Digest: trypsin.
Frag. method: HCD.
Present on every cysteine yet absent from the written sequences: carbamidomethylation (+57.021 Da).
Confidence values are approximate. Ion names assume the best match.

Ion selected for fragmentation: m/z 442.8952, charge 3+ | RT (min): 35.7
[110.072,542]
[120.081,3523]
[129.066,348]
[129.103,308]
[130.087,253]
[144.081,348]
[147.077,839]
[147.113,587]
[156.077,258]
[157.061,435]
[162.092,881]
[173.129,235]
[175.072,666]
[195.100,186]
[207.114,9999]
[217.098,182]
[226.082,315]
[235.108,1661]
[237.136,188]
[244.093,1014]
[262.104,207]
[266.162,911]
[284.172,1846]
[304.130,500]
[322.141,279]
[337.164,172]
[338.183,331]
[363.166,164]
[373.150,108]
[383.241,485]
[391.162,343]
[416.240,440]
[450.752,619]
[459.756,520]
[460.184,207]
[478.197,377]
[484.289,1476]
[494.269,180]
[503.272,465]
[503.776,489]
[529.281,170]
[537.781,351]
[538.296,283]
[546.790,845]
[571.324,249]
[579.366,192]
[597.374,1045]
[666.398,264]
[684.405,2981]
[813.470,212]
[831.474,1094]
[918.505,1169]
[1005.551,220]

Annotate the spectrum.
110.072: immonium H; 120.081: immonium F; 129.103: y1-H2O; 130.087: y1-NH3; 147.077: SS-CO internal; 147.113: y1; 157.061: SS-H2O internal; 175.072: SS internal; 207.114: a2; 217.098: b2-H2O; 235.108: b2; 237.136: VH internal; 244.093: SSS-H2O internal; 262.104: SSS internal; 266.162: y2-H2O; 284.172: y2; 304.130: b3-H2O; 322.141: b3; 338.183: TVH internal; 383.241: y3; 391.162: b4-H2O; 416.240: y7++; 450.752: y8-H2O++; 459.756: y8++; 478.197: b5-H2O; 484.289: y4; 494.269: y9-H2O++; 503.272: y9++; 503.776: y9++ isotope; 537.781: y10-H2O++; 546.790: y10++; 579.366: y5-H2O; 597.374: y5; 666.398: y6-H2O; 684.405: y6; 813.470: y7-H2O; 831.474: y7; 918.505: y8

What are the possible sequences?
* SFSSSFSLTVHK (prob. 99%)

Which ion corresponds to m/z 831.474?
The peak at m/z 831.474 is the ion y7, which here means the last 7 residues (FSLTVHK), charge 1+.

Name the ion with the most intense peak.
mz=207.114; ion=a2; description=the first 2 residues (SF), charge 1+, minus CO